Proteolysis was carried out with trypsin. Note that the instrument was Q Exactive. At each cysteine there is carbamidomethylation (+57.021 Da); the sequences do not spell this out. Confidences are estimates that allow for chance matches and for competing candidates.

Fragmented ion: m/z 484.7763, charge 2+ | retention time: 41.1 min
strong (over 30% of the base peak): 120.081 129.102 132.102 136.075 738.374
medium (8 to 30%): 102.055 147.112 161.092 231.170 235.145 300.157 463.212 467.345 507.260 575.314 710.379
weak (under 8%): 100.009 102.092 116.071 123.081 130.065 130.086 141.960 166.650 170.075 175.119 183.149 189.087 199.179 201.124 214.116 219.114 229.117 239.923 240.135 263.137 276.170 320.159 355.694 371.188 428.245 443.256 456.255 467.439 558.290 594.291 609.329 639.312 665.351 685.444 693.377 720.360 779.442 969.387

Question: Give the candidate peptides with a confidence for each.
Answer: FKAEVYVL
P(correct): 0.90

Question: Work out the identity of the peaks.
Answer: imm E = 102.06, imm F = 120.08, y1 = 132.10, imm Y = 136.08, int. EV-CO = 201.12, int. EV = 229.12, y2 = 231.17, int. VY-CO = 235.15, int. VY = 263.14, b2 = 276.17, int. AEV = 300.16, int. KAEV = 428.25, b5-NH3 = 558.29, b5 = 575.31, y6 = 693.38, b6-H2O = 720.36, b6 = 738.37

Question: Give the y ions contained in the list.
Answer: y1, y2 and y6.

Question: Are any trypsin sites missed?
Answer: Yes, 1; the enzyme did not cut after K2.